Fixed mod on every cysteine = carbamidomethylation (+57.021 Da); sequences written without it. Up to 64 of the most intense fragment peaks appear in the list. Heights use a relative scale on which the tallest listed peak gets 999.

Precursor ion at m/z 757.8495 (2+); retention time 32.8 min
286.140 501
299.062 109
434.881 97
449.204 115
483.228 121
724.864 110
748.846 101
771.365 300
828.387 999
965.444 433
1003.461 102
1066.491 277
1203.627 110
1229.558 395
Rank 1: [Formyl]-SAVYTHGSTAYSSR (0.35) / another sequence or form (0.65)
Observed mass: 1513.684 Da
Assigned peaks: [(286.140, "b3"), (449.204, "b4"), (483.228, "y9(2+)"), (748.846, "precursor-18(2+)"), (771.365, "y7"), (828.387, "y8"), (965.444, "y9"), (1066.491, "y10"), (1229.558, "y11")]

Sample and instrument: The sample was taken from Mus musculus. Laser microdissection of type I and II soleus fiber sarcoplasm; formic acid lysis, reduction/alkylation, tryptic digestion; ~200 ng peptides on UltiMate 3000 nano LC coupled to Q Exactive, label-free DDA; Mascot search, spectral counting. The sample: material: soleus muscle fiber sarcoplasm, laser-microdissected; extract: tryptic digest. Digestion protease: trypsin. Analysis was carried out on Q Exactive.